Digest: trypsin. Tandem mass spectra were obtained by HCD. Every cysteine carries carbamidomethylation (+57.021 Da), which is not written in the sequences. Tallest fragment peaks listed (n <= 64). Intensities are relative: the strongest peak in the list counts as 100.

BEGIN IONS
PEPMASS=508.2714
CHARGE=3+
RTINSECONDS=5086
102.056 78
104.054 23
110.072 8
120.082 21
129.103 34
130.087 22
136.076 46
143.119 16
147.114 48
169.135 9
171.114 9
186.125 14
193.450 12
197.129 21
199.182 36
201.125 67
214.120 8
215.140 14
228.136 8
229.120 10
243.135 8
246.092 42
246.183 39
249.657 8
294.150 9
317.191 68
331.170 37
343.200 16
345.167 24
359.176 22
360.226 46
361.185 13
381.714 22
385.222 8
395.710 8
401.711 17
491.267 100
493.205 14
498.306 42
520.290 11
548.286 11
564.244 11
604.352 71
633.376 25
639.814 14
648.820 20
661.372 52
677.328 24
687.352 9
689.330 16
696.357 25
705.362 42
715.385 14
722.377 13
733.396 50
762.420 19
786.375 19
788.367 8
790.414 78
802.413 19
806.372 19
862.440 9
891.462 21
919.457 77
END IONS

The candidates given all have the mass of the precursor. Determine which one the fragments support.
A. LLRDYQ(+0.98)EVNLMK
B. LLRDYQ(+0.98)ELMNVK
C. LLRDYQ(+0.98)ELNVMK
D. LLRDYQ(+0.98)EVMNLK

B - LLRDYQ(+0.98)ELMNVK.

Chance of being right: 0.99
Ions assigned: 102.056 [Imm-E], 104.054 [Imm-M], 129.103 [y1-H2O], 130.087 [y1-NH3], 136.076 [Imm-Y], 147.114 [y1], 186.125 [int(NV-CO)], 199.182 [a2], 214.120 [int(NV)], 215.140 [int(EL-CO)], 243.135 [int(EL)], 246.092 [int(MN)], 246.183 [y2], 249.657 [b4++], 343.200 [y3-NH3], 359.176 [int(LMN)], 360.226 [y3], 385.222 [int(LRD)], 395.710 [b6++], 491.267 [y4], 498.306 [b4], 548.286 [int(LRDY)], 564.244 [int(RDYQ(+0.98))], 604.352 [y5], 633.376 [a5], 639.814 [y10-H2O++], 648.820 [y10++], 661.372 [b5], 696.357 [y11-H2O++], 705.362 [y11++], 715.385 [y6-H2O], 733.396 [y6], 762.420 [a6], 790.414 [b6], 862.440 [y7], 891.462 [a7], 919.457 [b7]